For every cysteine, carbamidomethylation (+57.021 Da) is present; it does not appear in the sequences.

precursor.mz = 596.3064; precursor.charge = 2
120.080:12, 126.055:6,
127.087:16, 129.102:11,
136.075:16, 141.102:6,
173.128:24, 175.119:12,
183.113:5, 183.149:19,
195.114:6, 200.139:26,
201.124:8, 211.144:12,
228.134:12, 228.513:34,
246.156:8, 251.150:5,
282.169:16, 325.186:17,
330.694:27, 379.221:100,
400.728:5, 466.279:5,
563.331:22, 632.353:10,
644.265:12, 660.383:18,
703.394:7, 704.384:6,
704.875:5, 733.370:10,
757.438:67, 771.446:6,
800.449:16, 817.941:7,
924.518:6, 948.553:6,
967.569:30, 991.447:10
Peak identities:
632.353 y6
703.394 y7 +A
201.124 b2 +SI
129.102 y1-H2O
183.113 b2-H2O
173.128 a2
Candidate sequences:
  SICQAILDSGK, 85%
Elemental formula: C49H86N14O18S | Calculated mass: 1190.5965 Da | Mass error: +1.4 ppm | Share of listed intensity explained: 10% | Taxon: Homo sapiens | Neutral mass: 1190.598 Da

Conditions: Sample species: Homo sapiens. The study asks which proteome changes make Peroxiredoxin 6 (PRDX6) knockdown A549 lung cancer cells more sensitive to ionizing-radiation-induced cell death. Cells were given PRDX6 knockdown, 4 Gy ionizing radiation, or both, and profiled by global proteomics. Experimental condition: strain: A549; material: cells. Enzyme: trypsin. Measured on Orbitrap Exploris 480 (HCD).